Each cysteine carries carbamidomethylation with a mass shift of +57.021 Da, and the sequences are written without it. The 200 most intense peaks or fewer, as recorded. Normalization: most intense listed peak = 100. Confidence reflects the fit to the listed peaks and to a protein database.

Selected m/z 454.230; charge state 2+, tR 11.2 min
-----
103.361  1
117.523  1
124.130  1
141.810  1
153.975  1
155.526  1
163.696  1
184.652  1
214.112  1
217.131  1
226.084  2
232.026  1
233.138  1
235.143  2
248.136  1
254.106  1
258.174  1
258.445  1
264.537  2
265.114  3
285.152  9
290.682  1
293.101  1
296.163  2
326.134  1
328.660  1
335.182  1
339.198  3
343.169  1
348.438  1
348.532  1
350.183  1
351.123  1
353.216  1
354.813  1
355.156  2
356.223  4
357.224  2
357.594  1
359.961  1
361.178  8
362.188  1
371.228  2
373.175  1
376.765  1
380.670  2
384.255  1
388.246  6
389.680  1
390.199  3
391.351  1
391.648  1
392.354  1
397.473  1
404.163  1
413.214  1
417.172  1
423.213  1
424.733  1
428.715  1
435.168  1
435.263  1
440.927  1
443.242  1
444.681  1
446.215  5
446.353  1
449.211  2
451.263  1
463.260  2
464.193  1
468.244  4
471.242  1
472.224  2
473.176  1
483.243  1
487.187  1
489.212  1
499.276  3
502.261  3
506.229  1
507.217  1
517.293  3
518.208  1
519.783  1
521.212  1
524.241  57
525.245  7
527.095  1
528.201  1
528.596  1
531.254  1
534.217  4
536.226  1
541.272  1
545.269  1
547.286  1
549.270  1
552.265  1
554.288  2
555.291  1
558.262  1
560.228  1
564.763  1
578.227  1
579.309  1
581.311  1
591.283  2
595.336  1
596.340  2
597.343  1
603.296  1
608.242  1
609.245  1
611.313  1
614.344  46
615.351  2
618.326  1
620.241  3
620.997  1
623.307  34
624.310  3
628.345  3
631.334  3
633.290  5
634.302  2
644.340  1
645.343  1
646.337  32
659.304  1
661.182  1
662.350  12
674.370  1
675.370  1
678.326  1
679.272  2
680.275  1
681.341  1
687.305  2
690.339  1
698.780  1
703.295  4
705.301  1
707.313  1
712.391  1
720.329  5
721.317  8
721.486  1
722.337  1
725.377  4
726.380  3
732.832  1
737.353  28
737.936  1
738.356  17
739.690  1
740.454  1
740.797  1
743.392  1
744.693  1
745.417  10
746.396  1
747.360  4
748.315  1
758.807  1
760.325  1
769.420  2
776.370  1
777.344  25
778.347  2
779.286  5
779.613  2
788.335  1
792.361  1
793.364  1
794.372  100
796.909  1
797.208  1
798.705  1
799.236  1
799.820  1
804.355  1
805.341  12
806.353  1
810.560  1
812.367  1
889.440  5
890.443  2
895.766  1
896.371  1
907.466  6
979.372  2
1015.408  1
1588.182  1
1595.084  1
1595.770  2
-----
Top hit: LGNVYEGR, probability 99%
PTMs: none | Chemical formula: C39H62N12O13 | Calculated monoisotopic mass: 906.4559 Da | Share of listed intensity explained: 47% | Bond coverage: 5 of 7 | Taxon: Periconia digitata | Precursor neutral mass: 906.445 Da | Residues the ladder does not order: E6-R8
Fragment matches: 361.178 is y3, 524.241 is y4, 623.307 is y5, 737.353 is y6, 794.372 is y7, 285.152 is b3, 547.286 is b5, 343.169 is y3-H2O, 506.229 is y4-H2O, 507.217 is y4-NH3, 254.106 is y4-NH3²⁺, 720.329 is y6-NH3, 776.370 is y7-H2O, 777.344 is y7-NH3, 659.304 is b6-NH3, 525.245 is y4 iso1, 624.310 is y5 iso1, 738.356 is y6 iso1, 778.347 is y7-NH3 iso1

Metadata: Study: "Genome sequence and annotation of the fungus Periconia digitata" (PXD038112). Species of origin: Periconia digitata. Conditions of this sample: strain: Y3 (CNCM I-4278); material: mycelium. Proteolytic enzyme: trypsin. Instrument used: timsTOF Pro.